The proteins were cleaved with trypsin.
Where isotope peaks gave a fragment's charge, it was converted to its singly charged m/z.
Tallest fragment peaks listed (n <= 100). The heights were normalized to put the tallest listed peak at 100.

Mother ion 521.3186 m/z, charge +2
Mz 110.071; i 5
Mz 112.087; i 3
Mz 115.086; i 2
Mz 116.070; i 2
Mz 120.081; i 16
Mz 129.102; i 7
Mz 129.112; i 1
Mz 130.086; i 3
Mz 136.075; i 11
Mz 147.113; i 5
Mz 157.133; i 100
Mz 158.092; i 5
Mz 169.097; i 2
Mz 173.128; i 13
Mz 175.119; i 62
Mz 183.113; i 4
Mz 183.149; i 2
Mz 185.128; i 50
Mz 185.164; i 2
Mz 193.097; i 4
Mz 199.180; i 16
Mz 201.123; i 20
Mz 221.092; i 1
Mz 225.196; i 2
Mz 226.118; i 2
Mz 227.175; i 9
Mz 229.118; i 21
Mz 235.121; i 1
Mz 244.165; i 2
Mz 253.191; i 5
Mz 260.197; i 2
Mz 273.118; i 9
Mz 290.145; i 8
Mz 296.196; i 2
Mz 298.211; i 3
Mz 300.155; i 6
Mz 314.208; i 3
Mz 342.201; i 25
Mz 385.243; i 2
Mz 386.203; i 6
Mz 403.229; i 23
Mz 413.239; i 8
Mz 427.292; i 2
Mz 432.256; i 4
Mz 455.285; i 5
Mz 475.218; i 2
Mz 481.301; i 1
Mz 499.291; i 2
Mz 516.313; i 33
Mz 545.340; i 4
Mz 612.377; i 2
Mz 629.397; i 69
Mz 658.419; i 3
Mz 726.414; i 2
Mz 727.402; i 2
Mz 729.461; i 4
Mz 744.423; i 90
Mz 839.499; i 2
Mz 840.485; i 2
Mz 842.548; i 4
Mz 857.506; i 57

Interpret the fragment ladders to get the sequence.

The precursor ion at m/z 521.3186 carries charge 2+, so its neutral mass is 1040.623 Da.

y series from the C-terminal end, starting value H2O + H+ (19.018):
y1 175.119: +156.101 = R
y2 290.145: +115.026 = D
y3 403.229: +113.084 = L/I
y4 516.313: +113.084 = L/I
y5 629.397: +113.084 = L/I
y6 744.423: +115.026 = D
y7 857.506: +113.083 = L/I
Remaining mass between the last y ion and MH+: 184.12 = tentatively A + L/I, order unknown

b ions read from the N-terminal end; the starting point is a proton (1.007):
b2 185.128: +184.121 = tentatively A + L/I, order unknown
b3 298.211: +113.083 = L/I
b4 413.239: +115.028 = D

The steps fix {184.121}LDLLLDR, where a mass stands for residues that they leave open. Leu and Ile weigh the same, so both are written L.

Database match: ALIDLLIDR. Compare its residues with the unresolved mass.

AL weighs 184.121, for the gap of 184.121.
Its calculated mass is 1040.623 Da, and the precursor gives 1040.623.

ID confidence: firm
Peaks accounted for:
  175.12 y1
  290.15 y2
  403.23 y3
  516.31 y4
  629.40 y5
  744.42 y6
  857.51 y7
  185.13 b2
  298.21 b3
  413.24 b4
  158.09 y1-NH3
  273.12 y2-NH3
  386.20 y3-NH3
  499.29 y4-NH3
  726.41 y6-H2O
  727.40 y6-NH3
  839.50 y7-H2O
  840.49 y7-NH3
  157.13 a2
  385.24 a4
  199.18 LI-CO internal
  201.12 ID-CO internal
  227.18 LI internal
  229.12 ID internal
  342.20 LID internal
  455.29 LIDL internal
  112.09 immonium R-NH3
  129.11 immonium R